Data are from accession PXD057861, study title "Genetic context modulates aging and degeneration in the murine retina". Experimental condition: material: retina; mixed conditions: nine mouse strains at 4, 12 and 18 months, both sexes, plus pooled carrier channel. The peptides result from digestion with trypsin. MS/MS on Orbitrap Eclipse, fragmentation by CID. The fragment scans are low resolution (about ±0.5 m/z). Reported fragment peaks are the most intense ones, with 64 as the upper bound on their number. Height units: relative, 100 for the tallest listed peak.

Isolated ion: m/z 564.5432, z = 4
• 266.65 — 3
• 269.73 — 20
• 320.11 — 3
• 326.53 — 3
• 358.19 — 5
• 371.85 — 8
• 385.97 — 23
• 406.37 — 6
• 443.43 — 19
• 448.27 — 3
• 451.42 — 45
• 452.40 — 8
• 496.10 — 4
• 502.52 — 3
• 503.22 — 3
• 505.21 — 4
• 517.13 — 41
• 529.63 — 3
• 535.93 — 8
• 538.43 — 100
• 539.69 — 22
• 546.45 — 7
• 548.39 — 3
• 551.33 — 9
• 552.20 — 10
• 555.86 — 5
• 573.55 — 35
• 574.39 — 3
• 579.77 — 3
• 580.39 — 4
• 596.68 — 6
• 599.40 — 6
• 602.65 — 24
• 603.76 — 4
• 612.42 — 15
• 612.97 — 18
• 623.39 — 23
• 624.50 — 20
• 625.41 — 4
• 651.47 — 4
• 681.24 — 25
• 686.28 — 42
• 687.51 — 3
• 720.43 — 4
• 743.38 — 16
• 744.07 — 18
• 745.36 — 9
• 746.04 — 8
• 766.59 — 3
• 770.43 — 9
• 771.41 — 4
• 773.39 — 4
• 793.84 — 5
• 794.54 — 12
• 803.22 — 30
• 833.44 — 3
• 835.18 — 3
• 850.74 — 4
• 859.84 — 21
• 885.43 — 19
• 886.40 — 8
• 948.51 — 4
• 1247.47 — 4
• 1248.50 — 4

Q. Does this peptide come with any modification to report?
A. Yes. To be listed: a TMTpro tag on the N-terminus, carbamidomethylation on C2 and a TMTpro tag on K15.

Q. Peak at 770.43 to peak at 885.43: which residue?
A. Observed difference: 115.00. Matching residue: aspartate (D). Residue mass: 115.03.

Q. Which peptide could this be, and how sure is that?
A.
1. [+304.2071]-TC[+57.0215]GFDFSGALEDISK[+304.2071] [0.99]

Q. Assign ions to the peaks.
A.
y_1+ 451.42
y_2+ 538.43
y_2++ 269.73
y_3+ 651.47
y_4+ 766.59
y_9++ 612.42
y_10++ 686.28
y_11++ 743.38
b_1+ 406.37
b_3+ 623.39
b_4+ 770.43
b_4++ 385.97
b_5+ 885.43
b_5++ 443.43
b_6++ 517.13
b_10++ 681.24
b_11++ 745.36
b_12++ 803.22
b_13++ 859.84
b_2-H2O+ 548.39
b_7-H2O++ 551.33
y_1+ iso1 452.40
b_4+ iso1 771.41
b_5+ iso1 886.40

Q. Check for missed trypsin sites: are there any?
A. No missed cleavages.

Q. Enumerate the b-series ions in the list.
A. b1, b3, b4, b5, b6, b10, b11, b12 and b13.